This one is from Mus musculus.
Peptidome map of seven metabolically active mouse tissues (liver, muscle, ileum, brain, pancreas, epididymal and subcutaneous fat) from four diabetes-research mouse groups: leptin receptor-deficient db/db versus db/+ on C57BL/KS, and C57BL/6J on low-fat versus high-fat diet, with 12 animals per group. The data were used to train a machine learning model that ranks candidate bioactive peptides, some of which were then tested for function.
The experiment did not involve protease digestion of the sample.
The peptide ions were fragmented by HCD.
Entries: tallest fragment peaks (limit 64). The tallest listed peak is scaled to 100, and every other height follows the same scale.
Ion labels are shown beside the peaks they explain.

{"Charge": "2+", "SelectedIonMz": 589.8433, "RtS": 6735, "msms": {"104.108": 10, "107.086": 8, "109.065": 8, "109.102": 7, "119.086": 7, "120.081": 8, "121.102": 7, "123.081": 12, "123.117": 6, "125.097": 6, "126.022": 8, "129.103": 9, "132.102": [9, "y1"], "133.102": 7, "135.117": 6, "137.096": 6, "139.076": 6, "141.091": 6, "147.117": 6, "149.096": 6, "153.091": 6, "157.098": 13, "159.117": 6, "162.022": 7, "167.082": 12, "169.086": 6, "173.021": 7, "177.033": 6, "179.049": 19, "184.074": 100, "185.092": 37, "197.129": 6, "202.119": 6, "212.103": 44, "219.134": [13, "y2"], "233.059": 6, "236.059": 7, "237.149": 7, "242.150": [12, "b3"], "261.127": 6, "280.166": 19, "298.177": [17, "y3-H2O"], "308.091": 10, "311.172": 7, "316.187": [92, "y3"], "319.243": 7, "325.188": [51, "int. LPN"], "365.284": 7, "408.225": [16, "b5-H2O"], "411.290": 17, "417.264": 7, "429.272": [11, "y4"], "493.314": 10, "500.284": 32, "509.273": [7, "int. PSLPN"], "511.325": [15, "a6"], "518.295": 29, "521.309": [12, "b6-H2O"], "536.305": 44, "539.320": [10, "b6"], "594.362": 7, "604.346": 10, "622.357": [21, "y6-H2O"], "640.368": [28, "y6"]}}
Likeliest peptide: AGLPSLPNLPSL
Reliability: 99%
Mods: none
Theoretical neutral mass: 1177.6707 Da
Error: +1.2 ppm
Matched intensity: 33%
Cleavages seen: 6 of 11
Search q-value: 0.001
Protein's organism: Mus musculus
Neutral mass: 1177.672 Da
Residues the ladder does not order: A1-L3, P4-L6, P7-N8